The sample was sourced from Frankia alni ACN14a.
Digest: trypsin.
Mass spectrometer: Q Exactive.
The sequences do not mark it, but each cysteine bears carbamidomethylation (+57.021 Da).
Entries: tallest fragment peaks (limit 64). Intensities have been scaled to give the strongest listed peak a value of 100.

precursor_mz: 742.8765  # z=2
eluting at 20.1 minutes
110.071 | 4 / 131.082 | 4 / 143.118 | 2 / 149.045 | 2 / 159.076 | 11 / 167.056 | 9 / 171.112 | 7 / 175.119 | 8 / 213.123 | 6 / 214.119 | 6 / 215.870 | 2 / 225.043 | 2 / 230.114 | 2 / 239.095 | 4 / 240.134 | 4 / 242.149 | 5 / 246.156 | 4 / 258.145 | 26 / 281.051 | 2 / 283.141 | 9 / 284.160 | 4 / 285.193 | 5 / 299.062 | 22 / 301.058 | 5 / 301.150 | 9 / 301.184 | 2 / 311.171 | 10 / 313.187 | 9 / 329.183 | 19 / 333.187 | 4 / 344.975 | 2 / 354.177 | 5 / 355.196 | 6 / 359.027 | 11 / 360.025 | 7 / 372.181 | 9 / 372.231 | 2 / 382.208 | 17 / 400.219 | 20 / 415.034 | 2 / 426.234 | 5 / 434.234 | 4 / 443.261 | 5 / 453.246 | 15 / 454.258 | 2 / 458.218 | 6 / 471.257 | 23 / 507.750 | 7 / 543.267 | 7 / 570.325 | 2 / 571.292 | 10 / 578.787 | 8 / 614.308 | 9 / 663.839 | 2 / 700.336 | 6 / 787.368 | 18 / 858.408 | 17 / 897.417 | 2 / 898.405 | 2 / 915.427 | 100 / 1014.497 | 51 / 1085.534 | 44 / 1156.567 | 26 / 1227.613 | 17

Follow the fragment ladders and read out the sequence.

The 2+ precursor at m/z 742.8765 corresponds to a neutral mass of 1483.738 Da.

The y ladder begins at 19.018 (water plus a proton) and is read from the C-terminus:
y1 175.119: +156.101 = R
y2 246.156: +71.037 = A
y3 333.187: +87.031 = S
y4 434.234: +101.047 = T
y5 571.292: +137.058 = H
y6 700.336: +129.044 = E
y7 787.368: +87.032 = S
y8 858.408: +71.040 = A
y9 915.427: +57.019 = G
y10 1014.497: +99.070 = V
y11 1085.534: +71.037 = A
y12 1156.567: +71.033 = A
y13 1227.613: +71.046 = A
What is left from the last y ion to MH+: 257.13 = a gap, perhaps A + W, or E + K, or R + T

From the N-terminus, the b series, with one proton (1.007) as its origin:
b2 159.076: +158.069 = a gap, perhaps A + S, or G + T
b3 258.145: +99.069 = V
b4 329.183: +71.038 = A
b5 400.219: +71.036 = A
b6 471.257: +71.038 = A
b7 570.325: +99.068 = V

These steps get as far as [gap 158.069]VAAAVGASEHTSAR, leaving the gaps open.

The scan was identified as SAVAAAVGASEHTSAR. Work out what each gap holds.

158.069 = SA (calculated 158.069)
Peptide mass: 1483.738 Da (calculated).

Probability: 99%
Peaks accounted for: 915.427 y9, 1014.497 y10, 1085.534 y11, 258.145 b3, 1156.567 y12, 471.257 b6, 400.219 b5, 329.183 b4, 787.368 y7, 1227.613 y13, 382.208 b5-H2O, 858.408 y8, 453.246 b6-H2O, 159.076 b2, 311.171 b4-H2O, 571.292 y5, 614.308 y13++, 313.187 AVAA internal, 175.119 y1, 578.787 y12++, 171.112 AV internal, 507.750 y10++, 543.267 y11++, 214.119 AAA internal, 700.336 y6, 458.218 y9++, 242.149 AVA internal, 443.261 a6, 110.071 immonium H, 246.156 y2, 333.187 y3, 434.234 y4, 240.134 b3-H2O, 131.082 a2, 663.839 y14++, 570.325 b7, 897.417 y9-H2O, 898.405 y9-NH3, 143.118 AV-CO internal